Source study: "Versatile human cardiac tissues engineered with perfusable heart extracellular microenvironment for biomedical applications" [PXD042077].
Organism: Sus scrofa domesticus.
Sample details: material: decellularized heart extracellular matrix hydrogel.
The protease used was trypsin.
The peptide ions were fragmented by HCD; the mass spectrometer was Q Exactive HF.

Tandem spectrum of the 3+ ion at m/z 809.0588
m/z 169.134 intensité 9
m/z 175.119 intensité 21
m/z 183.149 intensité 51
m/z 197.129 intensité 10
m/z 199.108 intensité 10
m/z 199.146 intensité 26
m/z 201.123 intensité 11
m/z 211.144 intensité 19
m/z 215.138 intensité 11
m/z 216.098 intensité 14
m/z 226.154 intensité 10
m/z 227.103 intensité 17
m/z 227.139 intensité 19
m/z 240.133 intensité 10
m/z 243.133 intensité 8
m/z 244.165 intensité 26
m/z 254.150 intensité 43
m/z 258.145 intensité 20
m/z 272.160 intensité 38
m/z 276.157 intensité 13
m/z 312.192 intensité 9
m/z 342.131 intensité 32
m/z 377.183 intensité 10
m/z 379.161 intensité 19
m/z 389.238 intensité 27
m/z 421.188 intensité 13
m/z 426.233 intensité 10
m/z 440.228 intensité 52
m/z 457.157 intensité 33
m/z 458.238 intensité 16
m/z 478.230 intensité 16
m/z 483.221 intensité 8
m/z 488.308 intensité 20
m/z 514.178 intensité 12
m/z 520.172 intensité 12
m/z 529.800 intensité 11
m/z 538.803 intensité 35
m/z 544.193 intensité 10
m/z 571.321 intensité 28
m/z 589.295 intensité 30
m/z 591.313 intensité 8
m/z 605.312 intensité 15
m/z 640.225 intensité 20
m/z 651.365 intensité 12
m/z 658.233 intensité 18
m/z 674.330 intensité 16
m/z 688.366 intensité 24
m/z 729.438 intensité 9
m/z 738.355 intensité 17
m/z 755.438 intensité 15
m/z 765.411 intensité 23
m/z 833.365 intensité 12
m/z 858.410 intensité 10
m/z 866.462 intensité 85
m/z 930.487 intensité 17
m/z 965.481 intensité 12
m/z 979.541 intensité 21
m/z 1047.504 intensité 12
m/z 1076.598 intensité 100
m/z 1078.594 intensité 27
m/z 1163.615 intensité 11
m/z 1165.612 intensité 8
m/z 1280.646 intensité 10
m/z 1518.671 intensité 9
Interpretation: (+57.02)-LTWFSPEDDGGSPITNYVIEK
Est. probability: 0.75
Measured neutral mass: 2424.155 Da
Identified fragments: 276.157 y2, 389.238 y3, 488.308 y4, 651.365 y5, 765.411 y6, 866.462 y7, 979.541 y8, 1076.598 y9, 538.803 y9²⁺, 1163.615 y10, 272.160 b2, 458.238 b3, 605.312 b4, 258.145 y2-H2O, 529.800 y9-H2O²⁺, 858.410 y16-H2O²⁺, 254.150 b2-H2O, 440.228 b3-H2O, 674.330 b5-H2O, 244.165 a2, 183.149 int. PI-CO, 197.129 int. IT-H2O, 199.108 int. PE-CO, 211.144 int. PI, 215.138 int. IT, 216.098 int. TN, 227.103 int. PE, 243.133 int. IE, 312.192 int. PIT, 342.131 int. PED, 377.183 int. NYV, 379.161 int. TNY, 421.188 int. WFS, 426.233 int. PITN, 457.157 int. PEDD, 478.230 int. TNYV, 514.178 int. PEDDG, 589.295 int. PITNY, 688.366 int. PITNYV